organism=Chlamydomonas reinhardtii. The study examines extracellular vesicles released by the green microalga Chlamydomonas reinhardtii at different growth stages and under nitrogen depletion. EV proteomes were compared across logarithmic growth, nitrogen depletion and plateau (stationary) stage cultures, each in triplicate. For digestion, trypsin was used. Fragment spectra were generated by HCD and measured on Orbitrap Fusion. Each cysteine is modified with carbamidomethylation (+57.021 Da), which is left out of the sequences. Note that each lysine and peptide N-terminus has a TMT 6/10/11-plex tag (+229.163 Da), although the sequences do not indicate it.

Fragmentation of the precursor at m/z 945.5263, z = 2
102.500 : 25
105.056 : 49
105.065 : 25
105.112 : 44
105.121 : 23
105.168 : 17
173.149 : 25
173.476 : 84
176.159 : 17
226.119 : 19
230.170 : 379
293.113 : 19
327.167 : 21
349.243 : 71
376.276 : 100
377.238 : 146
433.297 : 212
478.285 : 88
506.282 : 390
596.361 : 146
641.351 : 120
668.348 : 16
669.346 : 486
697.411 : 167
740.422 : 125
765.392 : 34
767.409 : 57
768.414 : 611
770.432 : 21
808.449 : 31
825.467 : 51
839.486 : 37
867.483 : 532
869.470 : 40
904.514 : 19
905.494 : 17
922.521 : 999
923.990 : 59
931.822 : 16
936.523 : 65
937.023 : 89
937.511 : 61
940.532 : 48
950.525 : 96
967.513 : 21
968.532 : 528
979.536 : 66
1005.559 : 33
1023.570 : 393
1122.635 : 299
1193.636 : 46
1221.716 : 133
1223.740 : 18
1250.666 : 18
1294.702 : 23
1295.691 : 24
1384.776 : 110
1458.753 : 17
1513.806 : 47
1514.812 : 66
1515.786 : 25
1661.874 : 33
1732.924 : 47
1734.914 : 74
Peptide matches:
  FEYVVTPQTYGK - 99%
Modifications: only the fixed ones | Molecular formula: C84[13C]8H138N16[15N]2O24 | Precursor mass error: +2.1 ppm | Matched intensity: 88% | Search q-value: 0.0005 | Protein: 1,3-beta-glucan synthase (CHLRE_13g574900v5, A0A2K3CZX6) | Measured neutral mass: 1889.038 Da | Order not fixed by the main ion series: none
Annotated peaks:
226.119 internal-PQ
230.170 intact tag
293.113 internal-EY
327.167 internal-TPQ
349.243 a1
376.276 y1
377.238 b1
433.297 y2
478.285 a2
506.282 b2
596.361 y3
641.351 a3
669.346 b3
697.411 y4
740.422 a4
768.414 b4
808.449 y5-NH3
825.467 y5
839.486 a5
867.483 b5
904.514 y6-H2O
905.494 y6-NH3
922.521 y6
936.523 p-H2O++
937.023 p-H2O++ 13C
940.532 a6
950.525 b6-H2O
968.532 b6
1005.559 y7-H2O
1023.570 y7
1122.635 y8
1193.636 b8
1221.716 y9
1294.702 b9
1384.776 y10
1513.806 y11
1514.812 y11 13C